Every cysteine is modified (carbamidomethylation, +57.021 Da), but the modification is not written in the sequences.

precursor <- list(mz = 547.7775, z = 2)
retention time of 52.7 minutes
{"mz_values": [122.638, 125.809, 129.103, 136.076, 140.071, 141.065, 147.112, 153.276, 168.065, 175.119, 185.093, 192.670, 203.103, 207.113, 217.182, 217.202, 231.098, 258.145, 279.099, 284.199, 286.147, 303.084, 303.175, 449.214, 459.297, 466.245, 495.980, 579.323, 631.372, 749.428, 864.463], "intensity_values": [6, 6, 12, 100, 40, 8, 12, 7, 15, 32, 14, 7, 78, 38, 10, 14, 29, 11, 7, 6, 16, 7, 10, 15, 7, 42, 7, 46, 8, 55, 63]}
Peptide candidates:
  TEDGLIYQR 99%
Precursor error: +0.1 ppm | Share of listed intensity explained: 67% | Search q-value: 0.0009 | Order taken from the database: T1-E2, G4-L5
Assignments: {"Y immonium": 136.076, "y1": 175.119, "a2": 203.103, "b2": 231.098, "internal GLI": 284.199, "y2-NH3": 286.147, "y2": 303.175, "y3-NH3": 449.214, "y3": 466.245, "y4": 579.323, "y6": 749.428, "y7": 864.463}

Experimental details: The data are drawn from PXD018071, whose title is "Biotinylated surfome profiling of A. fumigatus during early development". Species: Aspergillus fumigatus CEA10. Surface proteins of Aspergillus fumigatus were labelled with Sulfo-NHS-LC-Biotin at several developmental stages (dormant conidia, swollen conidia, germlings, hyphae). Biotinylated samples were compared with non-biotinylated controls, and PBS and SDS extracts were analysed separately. Sample details: strain: CEA10; extract: SDS buffer extract. Digestion protease: trypsin. For these measurements the instrument was Q Exactive HF.